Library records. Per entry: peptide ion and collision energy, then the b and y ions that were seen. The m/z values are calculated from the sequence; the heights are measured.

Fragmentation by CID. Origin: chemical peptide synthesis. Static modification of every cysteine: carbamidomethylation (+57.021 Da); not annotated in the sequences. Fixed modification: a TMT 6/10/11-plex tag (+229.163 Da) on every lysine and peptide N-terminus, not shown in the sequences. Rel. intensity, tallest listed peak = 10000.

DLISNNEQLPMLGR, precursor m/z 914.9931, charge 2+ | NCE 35
• 345.197 <6401> (b1)
• 458.281 <5098> (b2)
• 476.265 <500> (y4)
• 571.365 <5801> (b3)
• 573.318 <8301> (y5)
• 586.298 <100> (y10++)
• 658.397 <1801> (b4)
• 686.402 <2700> (y6)
• 772.440 <1600> (b5)
• 814.460 <3501> (y7)
• 886.483 <2400> (b6)
• 943.503 <1300> (y8)
• 1015.526 <3201> (b7)
• 1057.546 <2200> (y9)
• 1143.584 <5298> (b8)
• 1171.589 <2400> (y10)
• 1256.668 <7100> (b9)
• 1258.621 <10000> (y11)
• 1353.721 <200> (b10)
• 1371.705 <3201> (y12)
• 1484.762 <3301> (b11)
• 1597.846 <500> (b12)
• 1654.867 <700> (b13)

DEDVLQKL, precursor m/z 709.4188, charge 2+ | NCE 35
• 345.197 <1600> (b1)
• 365.755 <100> (y4++)
• 472.803 <100> (y6++)
• 474.240 <1600> (b2)
• 489.360 <2100> (y2)
• 537.324 <100> (y7++)
• 589.267 <10000> (b3)
• 617.418 <2100> (y3)
• 643.871 <8101> (b7++)
• 688.335 <2300> (b4)
• 730.502 <2500> (y4)
• 801.419 <2000> (b5)
• 829.571 <7402> (y5)
• 929.478 <1801> (b6)
• 944.598 <1899> (y6)
• 1073.640 <1400> (y7)

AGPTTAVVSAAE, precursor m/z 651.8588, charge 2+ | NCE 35
• 219.098 <1819> (y2)
• 358.229 <7275> (b2)
• 377.167 <3638> (y4)
• 476.235 <2728> (y5)
• 575.304 <1819> (y6)
• 728.414 <1819> (b6)
• 827.482 <5455> (b7)
• 926.551 <10000> (b8)
• 945.489 <6365> (y10)
• 1013.583 <1819> (b9)
• 1084.620 <2728> (b10)

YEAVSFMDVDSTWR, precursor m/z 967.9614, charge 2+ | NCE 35
• 361.198 <667> (y2)
• 393.234 <1333> (b1)
• 462.246 <667> (y3)
• 505.224 <1000> (y8++)
• 522.276 <3999> (b2)
• 549.278 <10000> (y4)
• 578.758 <667> (y9++)
• 593.313 <5000> (b3)
• 664.305 <2000> (y5)
• 692.382 <5000> (b4)
• 763.373 <8667> (y6)
• 771.848 <333> (y13++)
• 779.414 <2666> (b5)
• 878.400 <2333> (y7)
• 926.482 <5669> (b6)
• 1009.441 <1666> (y8)
• 1057.523 <2000> (b7)
• 1156.509 <2000> (y9)
• 1172.550 <7998> (b8)
• 1243.541 <3667> (y10)
• 1271.618 <1666> (b9)
• 1342.610 <1666> (y11)
• 1386.645 <5000> (b10)
• 1413.647 <2333> (y12)
• 1542.689 <1333> (y13)
• 1760.804 <1333> (b13)

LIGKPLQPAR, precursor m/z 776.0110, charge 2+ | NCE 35
• 246.156 <900> (y2)
• 343.209 <4500> (y3)
• 456.338 <2500> (b2)
• 471.267 <700> (y4)
• 484.339 <400> (b5++)
• 513.360 <900> (b3)
• 519.835 <700> (y7++)
• 540.881 <800> (b6++)
• 548.345 <1100> (y8++)
• 584.352 <500> (y5)
• 604.887 <7300> (y9++)
• 653.437 <700> (b8++)
• 681.404 <7798> (y6)
• 688.955 <3799> (b9++)
• 870.618 <6699> (b4)
• 1038.662 <1000> (y7)
• 1080.755 <1100> (b6)
• 1095.684 <6299> (y8)
• 1208.768 <10000> (y9)
• 1305.866 <600> (b8)
• 1376.903 <2700> (b9)

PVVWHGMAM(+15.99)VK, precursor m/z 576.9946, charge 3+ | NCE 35
• 311.693 <690> (y3++)
• 347.212 <690> (y4++)
• 376.276 <8965> (y1)
• 424.753 <3794> (b5++)
• 426.291 <2069> (b2)
• 441.243 <690> (y6++)
• 453.263 <7412> (b6++)
• 475.344 <4656> (y2)
• 509.772 <2069> (y7++)
• 518.784 <5864> (b7++)
• 525.360 <2069> (b3)
• 554.302 <10000> (b8++)
• 602.812 <1035> (y8++)
• 622.380 <5688> (y3)
• 627.820 <4312> (b9++)
• 652.346 <345> (y9++)
• 677.354 <4312> (b10++)
• 693.417 <3276> (y4)
• 701.880 <345> (y10++)
• 711.439 <3447> (b4)
• 824.457 <1035> (y5)
• 848.498 <2069> (b5)
• 881.479 <2413> (y6)
• 905.519 <690> (b6)
• 1107.597 <345> (b8)

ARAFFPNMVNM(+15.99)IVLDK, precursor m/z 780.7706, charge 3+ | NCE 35
• 376.276 <4666> (y1)
• 411.745 <444> (b5++)
• 460.271 <222> (b6++)
• 482.291 <667> (y6++)
• 491.303 <2666> (y2)
• 517.293 <1111> (b7++)
• 528.346 <222> (b3)
• 582.813 <2666> (b8++)
• 588.847 <222> (y8++)
• 604.387 <4888> (y3)
• 632.347 <3110> (b9++)
• 675.414 <667> (b4)
• 689.369 <4443> (b10++)
• 703.455 <6665> (y4)
• 711.388 <667> (y10++)
• 759.915 <10000> (y11++)
• 762.886 <8442> (b11++)
• 816.539 <2444> (y5)
• 819.428 <6890> (b12++)
• 822.482 <1555> (b5)
• 833.449 <889> (y12++)
• 868.963 <4666> (b13++)
• 919.535 <222> (b6)
• 925.505 <2222> (b14++)
• 942.502 <222> (y14++)
• 963.575 <667> (y6)
• 983.018 <3110> (b15++)
• 1033.578 <222> (b7)
• 1077.618 <1111> (y7)
• 1164.619 <444> (b8)
• 1263.687 <667> (b9)
• 1377.730 <222> (b10)

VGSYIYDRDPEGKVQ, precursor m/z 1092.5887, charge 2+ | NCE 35
• 329.239 <100> (b1)
• 386.260 <100> (b2)
• 473.292 <300> (b3)
• 579.327 <300> (y8++)
• 603.403 <100> (y3)
• 636.355 <600> (b4)
• 649.833 <100> (b9++)
• 660.424 <1899> (y4)
• 749.440 <700> (b5)
• 762.880 <200> (b11++)
• 856.446 <100> (y12++)
• 886.520 <9102> (y6)
• 899.962 <100> (y13++)
• 912.503 <500> (b6)
• 928.473 <400> (y14++)
• 970.020 <4500> (b13++)
• 1001.547 <400> (y7)
• 1019.554 <4800> (b14++)
• 1027.530 <5898> (b7)
• 1157.648 <4099> (y8)
• 1183.631 <600> (b8)
• 1272.675 <400> (y9)
• 1298.658 <10000> (b9)
• 1435.738 <400> (y10)
• 1524.753 <1500> (b11)
• 1548.822 <200> (y11)
• 1581.775 <200> (b12)
• 1711.885 <100> (y12)
• 1855.939 <300> (y14)

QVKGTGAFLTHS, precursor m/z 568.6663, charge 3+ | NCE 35
• 243.109 <800> (y2)
• 344.156 <500> (y3)
• 358.229 <200> (b1)
• 407.781 <300> (b3++)
• 436.292 <100> (b4++)
• 457.241 <200> (y4)
• 486.816 <300> (b5++)
• 515.326 <300> (b6++)
• 550.845 <2500> (b7++)
• 624.379 <3701> (b8++)
• 673.885 <200> (y11++)
• 680.921 <8599> (b9++)
• 731.445 <10000> (b10++)
• 732.367 <6699> (y7)